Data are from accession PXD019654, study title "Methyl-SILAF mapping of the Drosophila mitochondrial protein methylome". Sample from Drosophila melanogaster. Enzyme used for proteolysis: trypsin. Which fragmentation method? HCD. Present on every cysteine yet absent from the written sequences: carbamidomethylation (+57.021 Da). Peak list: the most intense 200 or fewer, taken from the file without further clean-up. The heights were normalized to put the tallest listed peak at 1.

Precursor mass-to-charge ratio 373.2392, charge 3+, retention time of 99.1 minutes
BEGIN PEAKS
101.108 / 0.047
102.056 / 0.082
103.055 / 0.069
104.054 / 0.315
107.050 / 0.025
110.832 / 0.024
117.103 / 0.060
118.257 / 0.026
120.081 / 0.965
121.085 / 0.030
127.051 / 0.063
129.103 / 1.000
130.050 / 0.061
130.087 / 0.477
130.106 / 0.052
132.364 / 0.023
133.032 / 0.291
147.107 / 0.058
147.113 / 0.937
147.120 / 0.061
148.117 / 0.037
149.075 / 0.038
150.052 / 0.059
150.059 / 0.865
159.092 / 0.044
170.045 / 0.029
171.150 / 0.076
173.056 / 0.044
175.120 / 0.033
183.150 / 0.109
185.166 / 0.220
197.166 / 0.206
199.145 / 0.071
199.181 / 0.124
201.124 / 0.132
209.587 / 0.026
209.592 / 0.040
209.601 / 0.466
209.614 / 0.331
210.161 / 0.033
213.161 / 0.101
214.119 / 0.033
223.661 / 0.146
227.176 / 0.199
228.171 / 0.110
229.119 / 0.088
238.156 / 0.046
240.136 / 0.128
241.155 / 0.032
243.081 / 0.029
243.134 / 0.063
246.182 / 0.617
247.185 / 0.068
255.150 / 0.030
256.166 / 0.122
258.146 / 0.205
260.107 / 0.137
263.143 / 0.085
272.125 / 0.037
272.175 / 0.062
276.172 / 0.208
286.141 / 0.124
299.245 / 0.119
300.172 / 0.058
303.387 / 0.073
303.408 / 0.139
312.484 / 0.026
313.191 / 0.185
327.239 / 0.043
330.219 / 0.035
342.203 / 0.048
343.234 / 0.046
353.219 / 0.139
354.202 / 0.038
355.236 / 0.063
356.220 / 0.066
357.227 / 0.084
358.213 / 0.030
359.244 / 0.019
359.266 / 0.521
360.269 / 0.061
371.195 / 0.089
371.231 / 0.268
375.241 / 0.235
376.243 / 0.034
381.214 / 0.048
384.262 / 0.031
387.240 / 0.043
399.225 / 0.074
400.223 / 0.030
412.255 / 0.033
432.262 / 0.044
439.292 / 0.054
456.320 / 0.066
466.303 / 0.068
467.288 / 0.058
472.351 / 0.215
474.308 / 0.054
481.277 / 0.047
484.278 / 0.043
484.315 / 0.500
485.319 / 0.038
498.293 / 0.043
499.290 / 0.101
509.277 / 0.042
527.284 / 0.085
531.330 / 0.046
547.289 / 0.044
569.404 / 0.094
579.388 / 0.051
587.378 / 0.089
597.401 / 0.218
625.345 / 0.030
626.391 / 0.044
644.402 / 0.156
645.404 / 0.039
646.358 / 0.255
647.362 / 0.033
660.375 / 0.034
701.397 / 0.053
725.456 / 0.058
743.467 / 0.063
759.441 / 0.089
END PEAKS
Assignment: FKVVGDLLVK
Probability: 99%
Calculated monoisotopic mass: 1116.6907 Da
Matched intensity: 46%
Bonds covered: 8 of 9
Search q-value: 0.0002
Source protein: Mitochondrial proton/calcium exchanger protein (Letm1, P91927)
Residues: 689-698
Residues whose order the peaks leave open: F1-K2
Peaks accounted for:
101.108,immonium K
120.081,immonium F
121.085,immonium F 13C
129.103,y1-H2O
130.087,y1-NH3
130.106,y1-H2O 13C
147.113,y1
148.117,y1 13C
228.171,y2-H2O
246.182,y2
247.185,y2 13C
256.166,int. VVG
272.125,int. VGD
276.172,b2
286.141,int. GDL
327.239,int. KVV
342.203,int. DLL
357.227,b3-H2O
358.213,b3-NH3
359.266,y3
360.269,y3 13C
371.195,int. VVGD
375.241,b3
376.243,b3 13C
384.262,int. KVVG
399.225,int. GDLL
472.351,y4
474.308,b4
531.330,b5
587.378,y5
626.391,y6-H2O
644.402,y6
645.404,y6 13C
646.358,b6
647.362,b6 13C
725.456,y7-H2O
743.467,y7
759.441,b7